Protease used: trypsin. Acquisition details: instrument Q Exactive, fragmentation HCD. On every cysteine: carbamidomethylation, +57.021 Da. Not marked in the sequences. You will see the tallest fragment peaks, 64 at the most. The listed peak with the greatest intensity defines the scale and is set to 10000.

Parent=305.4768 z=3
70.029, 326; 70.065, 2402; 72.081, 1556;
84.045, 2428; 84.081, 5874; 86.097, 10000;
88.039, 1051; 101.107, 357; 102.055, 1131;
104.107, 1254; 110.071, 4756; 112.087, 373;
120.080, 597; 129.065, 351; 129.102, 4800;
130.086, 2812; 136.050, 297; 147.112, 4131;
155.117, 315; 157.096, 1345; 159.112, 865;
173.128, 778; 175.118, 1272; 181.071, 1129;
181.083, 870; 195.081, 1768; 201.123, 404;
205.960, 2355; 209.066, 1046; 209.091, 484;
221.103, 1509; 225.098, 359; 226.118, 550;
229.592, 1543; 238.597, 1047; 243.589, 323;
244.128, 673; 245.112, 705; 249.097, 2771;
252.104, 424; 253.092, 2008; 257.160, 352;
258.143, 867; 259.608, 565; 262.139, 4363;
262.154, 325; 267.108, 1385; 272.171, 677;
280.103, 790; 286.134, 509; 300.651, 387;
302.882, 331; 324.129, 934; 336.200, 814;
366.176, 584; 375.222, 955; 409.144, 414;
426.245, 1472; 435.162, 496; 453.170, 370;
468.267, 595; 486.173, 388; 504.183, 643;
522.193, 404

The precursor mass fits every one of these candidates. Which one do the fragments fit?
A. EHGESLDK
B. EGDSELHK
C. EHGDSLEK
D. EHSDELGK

It's A: EHGESLDK. Match counts for b and y ions: 6 for A, 1 for B, 3 for C and 3 for D.

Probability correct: 0.99
Explained peaks:
mz,ion
84.05,Imm-E-H2O
84.08,Imm-K-NH3
86.10,Imm-L/I
88.04,Imm-D
101.11,Imm-K
102.06,a1
110.07,Imm-H
129.10,y1-H2O
130.09,y1-NH3
147.11,y1
173.13,int. SL-CO
201.12,int. SL
244.13,y2-H2O
245.11,y2-NH3
249.10,b2-H2O
262.14,y2
267.11,b2
324.13,b3
375.22,y3
435.16,b4-H2O
453.17,b4
522.19,b5-H2O